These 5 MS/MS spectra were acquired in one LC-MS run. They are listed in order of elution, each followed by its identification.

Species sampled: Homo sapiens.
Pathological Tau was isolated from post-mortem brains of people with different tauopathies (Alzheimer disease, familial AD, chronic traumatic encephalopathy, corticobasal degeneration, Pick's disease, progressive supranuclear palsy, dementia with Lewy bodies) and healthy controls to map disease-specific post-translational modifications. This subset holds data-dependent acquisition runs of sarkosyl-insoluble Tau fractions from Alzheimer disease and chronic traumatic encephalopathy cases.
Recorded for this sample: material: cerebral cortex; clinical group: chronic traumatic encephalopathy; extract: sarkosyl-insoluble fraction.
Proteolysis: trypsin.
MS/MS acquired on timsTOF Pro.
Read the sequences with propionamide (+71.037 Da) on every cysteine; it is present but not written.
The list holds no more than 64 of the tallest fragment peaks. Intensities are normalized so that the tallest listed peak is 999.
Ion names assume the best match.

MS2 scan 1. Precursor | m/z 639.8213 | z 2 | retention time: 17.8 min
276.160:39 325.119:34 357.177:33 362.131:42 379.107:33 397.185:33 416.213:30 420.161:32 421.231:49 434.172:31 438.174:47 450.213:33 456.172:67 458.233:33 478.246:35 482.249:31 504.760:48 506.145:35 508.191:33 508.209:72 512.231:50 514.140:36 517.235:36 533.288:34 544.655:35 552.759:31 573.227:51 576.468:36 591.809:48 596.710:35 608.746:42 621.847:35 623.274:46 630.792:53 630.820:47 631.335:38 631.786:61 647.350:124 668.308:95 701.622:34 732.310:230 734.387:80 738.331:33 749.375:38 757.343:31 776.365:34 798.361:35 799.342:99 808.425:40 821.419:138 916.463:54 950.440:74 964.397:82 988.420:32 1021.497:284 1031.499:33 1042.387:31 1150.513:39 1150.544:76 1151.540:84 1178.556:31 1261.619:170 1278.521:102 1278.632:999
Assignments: 647.350 is y5 | 734.387 is y6 | 821.419 is y7 | 950.440 is y8 | 1021.497 is y9 | 1150.544 is y10 | 458.233 is b4 | 552.759 is b10(2+) | 630.820 is precursor-H2O(2+) | 1278.632 is precursor | 1151.540 is y10+i
Hits:
* KEAESSPFVER - very likely, 95%

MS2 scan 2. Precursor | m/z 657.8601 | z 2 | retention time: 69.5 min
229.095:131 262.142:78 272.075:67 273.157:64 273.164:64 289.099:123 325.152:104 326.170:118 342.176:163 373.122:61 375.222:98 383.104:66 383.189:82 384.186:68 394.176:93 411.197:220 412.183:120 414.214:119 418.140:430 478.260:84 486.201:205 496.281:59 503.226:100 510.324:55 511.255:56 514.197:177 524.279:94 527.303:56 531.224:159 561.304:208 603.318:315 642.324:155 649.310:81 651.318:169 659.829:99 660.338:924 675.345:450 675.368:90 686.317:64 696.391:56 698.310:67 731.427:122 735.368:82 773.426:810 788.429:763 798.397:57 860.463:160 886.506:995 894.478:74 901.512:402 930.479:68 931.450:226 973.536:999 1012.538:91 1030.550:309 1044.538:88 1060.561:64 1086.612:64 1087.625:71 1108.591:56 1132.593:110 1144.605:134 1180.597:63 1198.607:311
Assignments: 660.338 is y6 | 773.426 is y7 | 860.463 is y8 | 973.536 is y9 | 1030.550 is y10 | 342.176 is b4 | 642.324 is y6-H2O | 1012.538 is y10-H2O | 325.152 is b4-NH3 | 524.279 is b6-H2O
Hits:
* NGLGLSLAGNKDR - very likely, 85%

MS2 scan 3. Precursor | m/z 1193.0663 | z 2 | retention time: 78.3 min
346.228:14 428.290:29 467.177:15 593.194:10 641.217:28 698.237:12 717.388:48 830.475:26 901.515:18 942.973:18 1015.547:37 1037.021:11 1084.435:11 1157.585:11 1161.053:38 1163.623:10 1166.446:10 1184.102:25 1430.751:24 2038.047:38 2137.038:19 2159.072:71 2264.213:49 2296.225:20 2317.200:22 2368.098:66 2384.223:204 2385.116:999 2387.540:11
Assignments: 717.388 is y7 | 830.475 is y8 | 901.515 is y9 | 1015.547 is y10 | 1430.751 is y14 | 2137.038 is y21 | 641.217 is b5 | 698.237 is b6 | 1166.446 is b11-H2O | 2385.116 is precursor
Hits:
* TM(+15.99)M(+15.99)ACGGSIQTSVNALSADVLGR - very likely, 90%

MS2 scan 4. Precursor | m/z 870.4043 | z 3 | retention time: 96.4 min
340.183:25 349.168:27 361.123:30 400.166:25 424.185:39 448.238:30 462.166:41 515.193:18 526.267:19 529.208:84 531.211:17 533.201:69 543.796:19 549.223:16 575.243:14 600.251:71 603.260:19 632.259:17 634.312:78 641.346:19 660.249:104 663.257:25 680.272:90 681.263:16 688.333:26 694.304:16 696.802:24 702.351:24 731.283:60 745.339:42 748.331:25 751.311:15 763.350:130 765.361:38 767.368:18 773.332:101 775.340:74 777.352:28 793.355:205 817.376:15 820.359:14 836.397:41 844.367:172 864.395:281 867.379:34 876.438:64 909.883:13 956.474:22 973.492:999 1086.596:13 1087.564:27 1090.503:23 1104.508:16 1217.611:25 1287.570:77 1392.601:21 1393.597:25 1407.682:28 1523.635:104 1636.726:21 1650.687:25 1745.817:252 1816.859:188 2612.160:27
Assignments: 349.168 is y2 | 448.238 is y3 | 634.312 is y4 | 763.350 is y5 | 876.438 is y6 | 973.492 is y7 | 1086.596 is y8 | 543.796 is y8(2+) | 1217.611 is y9 | 1745.817 is y13 | 1816.859 is y14 | 361.123 is b3 | 462.166 is b4 | 533.201 is b5 | 680.272 is b6 | 793.355 is b7 | 864.395 is b8 | 1392.601 is b12 | 1523.635 is b13 | 1636.726 is b14 | 745.339 is y5-H2O | 956.474 is y7-NH3 | 515.193 is b5-H2O | 775.340 is b7-H2O | 765.361 is a7 | 836.397 is a8 | 400.166 is int. PQC | 526.267 is int. PIEW | 529.208 is int. PQCE | 660.249 is int. PQCEM | 773.332 is int. PQCEMI | 1393.597 is b12+i
Hits:
* CGETAFIAPQCEMIPIEWVCR - near certain, 99%

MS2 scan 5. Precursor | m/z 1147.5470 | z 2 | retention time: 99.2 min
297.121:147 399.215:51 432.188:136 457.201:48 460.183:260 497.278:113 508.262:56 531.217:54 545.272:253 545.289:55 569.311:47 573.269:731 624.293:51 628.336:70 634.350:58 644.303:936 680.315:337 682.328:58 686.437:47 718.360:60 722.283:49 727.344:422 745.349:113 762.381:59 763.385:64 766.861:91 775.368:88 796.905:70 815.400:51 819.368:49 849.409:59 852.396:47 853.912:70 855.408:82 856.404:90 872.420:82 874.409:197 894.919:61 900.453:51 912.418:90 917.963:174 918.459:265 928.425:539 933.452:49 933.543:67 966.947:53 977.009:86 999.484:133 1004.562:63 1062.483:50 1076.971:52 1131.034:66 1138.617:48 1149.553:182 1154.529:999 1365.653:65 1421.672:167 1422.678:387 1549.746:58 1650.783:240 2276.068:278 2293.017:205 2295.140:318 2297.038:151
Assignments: 508.262 is y3 | 680.315 is y5 | 1421.672 is y12 | 775.368 is y13(2+) | 1650.783 is y14 | 999.484 is y17(2+) | 297.121 is b3 | 460.183 is b4 | 573.269 is b5 | 644.303 is b6 | 745.349 is b7 | 852.396 is y15-H2O(2+) | 727.344 is b7-H2O | 855.408 is b8-H2O | 912.418 is b9-H2O | 432.188 is a4 | 545.272 is a5
Hits:
* (-17.03)-QNAYIATQGPLPETM(+15.99)GDFWR - very likely, 90%